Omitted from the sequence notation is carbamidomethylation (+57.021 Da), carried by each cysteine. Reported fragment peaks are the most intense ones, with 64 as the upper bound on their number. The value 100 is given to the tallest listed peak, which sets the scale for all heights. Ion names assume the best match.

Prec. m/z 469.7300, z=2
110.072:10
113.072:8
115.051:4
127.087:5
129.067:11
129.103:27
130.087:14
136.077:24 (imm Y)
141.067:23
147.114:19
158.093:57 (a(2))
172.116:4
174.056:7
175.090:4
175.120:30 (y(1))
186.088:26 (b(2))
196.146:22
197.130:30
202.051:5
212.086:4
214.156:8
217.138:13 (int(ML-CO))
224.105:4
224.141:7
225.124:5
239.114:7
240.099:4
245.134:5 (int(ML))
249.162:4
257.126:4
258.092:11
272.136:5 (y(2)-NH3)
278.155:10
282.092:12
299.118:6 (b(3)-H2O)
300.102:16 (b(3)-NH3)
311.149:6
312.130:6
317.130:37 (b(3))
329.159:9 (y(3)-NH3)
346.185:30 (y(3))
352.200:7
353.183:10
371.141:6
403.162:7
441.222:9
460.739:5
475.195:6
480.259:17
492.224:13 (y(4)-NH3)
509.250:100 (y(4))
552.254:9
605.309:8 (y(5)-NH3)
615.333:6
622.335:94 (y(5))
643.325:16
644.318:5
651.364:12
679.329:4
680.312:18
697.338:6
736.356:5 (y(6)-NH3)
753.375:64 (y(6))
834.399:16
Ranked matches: {"NAMLYGNR": "99%"}
Mass error: +1.6 ppm
Matched intensity: 55%
Backbone bonds with an ion: 5 of 7
From protein: WD and tetratricopeptide repeats protein 1 (WDTC1, Q8N5D0)
Protein positions: 395-402
Protein's organism: Homo sapiens
Observed mass: 937.445 Da

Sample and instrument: The analysed material came from Homo sapiens. Fragmentation used: HCD.